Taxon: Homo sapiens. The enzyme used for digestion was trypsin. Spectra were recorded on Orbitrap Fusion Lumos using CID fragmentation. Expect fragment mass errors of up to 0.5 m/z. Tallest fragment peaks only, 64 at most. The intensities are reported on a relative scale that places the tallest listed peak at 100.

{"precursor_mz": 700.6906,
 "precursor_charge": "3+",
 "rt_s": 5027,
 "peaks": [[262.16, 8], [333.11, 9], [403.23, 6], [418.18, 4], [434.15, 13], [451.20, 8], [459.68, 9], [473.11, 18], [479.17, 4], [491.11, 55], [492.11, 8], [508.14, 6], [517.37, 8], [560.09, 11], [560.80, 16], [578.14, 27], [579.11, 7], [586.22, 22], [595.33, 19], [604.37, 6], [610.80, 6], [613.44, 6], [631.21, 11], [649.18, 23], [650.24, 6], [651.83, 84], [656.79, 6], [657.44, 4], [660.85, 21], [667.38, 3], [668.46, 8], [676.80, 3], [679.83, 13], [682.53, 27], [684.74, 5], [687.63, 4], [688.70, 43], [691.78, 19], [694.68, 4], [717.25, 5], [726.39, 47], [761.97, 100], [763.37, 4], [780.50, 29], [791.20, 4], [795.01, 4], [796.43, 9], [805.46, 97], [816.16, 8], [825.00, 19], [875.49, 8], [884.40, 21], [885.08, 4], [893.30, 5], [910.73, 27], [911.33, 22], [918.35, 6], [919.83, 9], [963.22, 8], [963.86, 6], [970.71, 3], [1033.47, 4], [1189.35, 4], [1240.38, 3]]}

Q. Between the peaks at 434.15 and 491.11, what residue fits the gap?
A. The gap amounts to 56.96; the matching residue is glycine (G) at residue mass 57.02.

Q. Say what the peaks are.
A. 262.16: y2 +SR; 333.11: y3 +A; 434.15: y4 +T; 491.11: y5 +G; 578.14: y6 +S; 649.18: y7 +A; 780.50: y8 +M; 893.30: y9 +L; 918.35: b6; 459.68: b6++; 1033.47: b7 +D; 560.80: b8++ +S; 604.37: b9++ +S; 660.85: b10++ +L; 726.39: b11++ +M; 761.97: b12++ +A; 884.40: b15++ +SGT; 919.83: b16++ +A; 473.11: y5-H2O; 560.09: y6-H2O; 631.21: y7-H2O; 595.33: b9-H2O++; 651.83: b10-H2O++; 717.25: b11-H2O++; 796.43: b13-H2O++; 825.00: b14-H2O++; 479.17: a2; 805.46: b13++ or b5; 694.68: parent-H2O+++; 492.11: y5 isotope; 579.11: y6 isotope; 650.24: y7 isotope

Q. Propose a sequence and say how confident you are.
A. [+304.2071]-DSQGLLDSSLMASGTASR [0.99]

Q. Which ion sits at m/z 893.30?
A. The ion observed at m/z 893.30 is y9. It represents the last 9 residues (LMASGTASR), charge 1+.